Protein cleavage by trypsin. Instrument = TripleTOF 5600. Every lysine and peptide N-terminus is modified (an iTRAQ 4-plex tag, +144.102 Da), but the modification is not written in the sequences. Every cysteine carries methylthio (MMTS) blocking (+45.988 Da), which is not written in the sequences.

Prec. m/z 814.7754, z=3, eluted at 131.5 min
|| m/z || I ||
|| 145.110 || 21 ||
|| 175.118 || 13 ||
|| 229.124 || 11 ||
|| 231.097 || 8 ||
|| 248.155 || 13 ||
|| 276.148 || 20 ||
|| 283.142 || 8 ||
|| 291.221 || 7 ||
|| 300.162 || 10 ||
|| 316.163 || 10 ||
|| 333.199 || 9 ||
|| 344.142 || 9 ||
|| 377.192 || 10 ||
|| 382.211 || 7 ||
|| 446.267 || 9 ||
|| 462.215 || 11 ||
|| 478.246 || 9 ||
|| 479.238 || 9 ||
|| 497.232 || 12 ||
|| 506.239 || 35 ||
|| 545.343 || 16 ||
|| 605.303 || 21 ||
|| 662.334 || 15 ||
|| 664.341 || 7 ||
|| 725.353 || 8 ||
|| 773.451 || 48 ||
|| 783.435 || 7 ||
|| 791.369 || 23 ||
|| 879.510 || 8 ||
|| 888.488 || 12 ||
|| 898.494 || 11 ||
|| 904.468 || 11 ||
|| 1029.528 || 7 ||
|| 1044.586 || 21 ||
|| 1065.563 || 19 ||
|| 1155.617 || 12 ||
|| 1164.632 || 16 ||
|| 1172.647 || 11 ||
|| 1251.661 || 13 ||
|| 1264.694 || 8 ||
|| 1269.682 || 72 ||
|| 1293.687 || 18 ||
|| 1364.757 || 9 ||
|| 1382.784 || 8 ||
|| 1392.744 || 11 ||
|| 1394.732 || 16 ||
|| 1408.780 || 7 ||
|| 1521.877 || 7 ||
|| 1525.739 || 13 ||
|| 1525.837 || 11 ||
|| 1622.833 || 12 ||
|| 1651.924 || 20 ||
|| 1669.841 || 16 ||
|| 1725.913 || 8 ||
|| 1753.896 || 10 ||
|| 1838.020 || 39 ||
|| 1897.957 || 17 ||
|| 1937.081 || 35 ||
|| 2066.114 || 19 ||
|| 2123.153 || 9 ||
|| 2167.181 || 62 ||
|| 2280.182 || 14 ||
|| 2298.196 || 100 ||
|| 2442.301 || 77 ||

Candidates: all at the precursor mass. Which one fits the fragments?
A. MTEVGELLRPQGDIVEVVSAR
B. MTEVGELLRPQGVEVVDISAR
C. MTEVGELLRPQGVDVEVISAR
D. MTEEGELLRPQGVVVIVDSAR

The answer is MTEVGELLRPQGVDVEVISAR, option C.

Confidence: 99%
Fragment matches: precursor 2442.30, y12 1269.68, y20 2167.18, y7 773.45, y17 1838.02, b3 506.24, y18 1937.08, b6 791.37, b4 605.30, y10 1044.59, cleaved tag 145.11, b1 276.15, y15 1651.92, y19 2066.11, b16 1897.96, b14 1669.84, y5 545.34, b5 662.33, y1 175.12, y12-H2O 1251.66, a1 248.16, internal-PQGVD 497.23, y8 888.49, b9-H2O 1155.62, b7 904.47, y11 1172.65, y3-NH3 316.16, b2 377.19, internal-DVE 344.14, a3 478.25, y4 446.27, internal-TE 231.10, internal-PQGV 382.21, y13-NH3 1408.78